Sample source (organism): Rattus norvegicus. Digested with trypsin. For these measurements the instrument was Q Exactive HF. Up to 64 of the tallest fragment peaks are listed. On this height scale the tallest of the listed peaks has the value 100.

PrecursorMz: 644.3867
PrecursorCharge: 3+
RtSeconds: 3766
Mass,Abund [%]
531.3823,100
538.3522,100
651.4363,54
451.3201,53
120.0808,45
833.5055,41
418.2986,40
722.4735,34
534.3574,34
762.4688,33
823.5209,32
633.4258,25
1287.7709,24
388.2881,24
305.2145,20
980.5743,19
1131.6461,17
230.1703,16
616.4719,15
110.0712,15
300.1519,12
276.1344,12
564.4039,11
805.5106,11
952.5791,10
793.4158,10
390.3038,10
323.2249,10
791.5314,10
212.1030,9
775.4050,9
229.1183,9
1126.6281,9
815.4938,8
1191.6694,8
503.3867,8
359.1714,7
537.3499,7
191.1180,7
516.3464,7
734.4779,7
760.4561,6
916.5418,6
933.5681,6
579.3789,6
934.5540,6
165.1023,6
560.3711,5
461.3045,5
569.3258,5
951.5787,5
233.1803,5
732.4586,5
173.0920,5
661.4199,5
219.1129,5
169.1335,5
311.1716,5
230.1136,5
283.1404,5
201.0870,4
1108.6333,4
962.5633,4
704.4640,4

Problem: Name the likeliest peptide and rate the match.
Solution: TK(+304.21)VEAFQTAISK(+304.21)
Confidence: very high, 99%

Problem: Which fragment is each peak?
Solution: 120.0808 (immonium F); 173.0920 (int TA); 191.1180 (int AF-CO); 201.0870 (int EA); 212.1030 (int QT-H2O); 219.1129 (int AF); 229.1183 (int VE); 230.1136 (int QT); 276.1344 (int FQ); 305.2145 (tag ion); 451.3201 (y(1)+); 516.3464 (b(2)-H2O+); 534.3574 (b(2)+); 538.3522 (y(2)+); 633.4258 (b(3)+); 651.4363 (y(3)+); 661.4199 (int K(+304.21)VE); 704.4640 (y(4)-H2O+); 722.4735 (y(4)+); 732.4586 (int K(+304.21)VEA); 734.4779 (a(4)+); 762.4688 (b(4)+); 805.5106 (y(5)-H2O+); 815.4938 (b(5)-H2O+); 823.5209 (y(5)+); 833.5055 (b(5)+); 933.5681 (y(6)-H2O+); 934.5540 (y(6)-NH3+); 951.5787 (y(6)+); 952.5791 (a(6)+); 962.5633 (b(6)-H2O+); 980.5743 (b(6)+); 1108.6333 (b(7)+); 1191.6694 (b(8)-H2O+)

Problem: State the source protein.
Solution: Proteasome activator complex subunit 2 (Psme2, Q63798), residues 154 to 165; it is shared, with other genes numbering 1.

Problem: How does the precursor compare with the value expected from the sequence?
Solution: The m/z calculates to 644.3868, so the error is -0.1 ppm.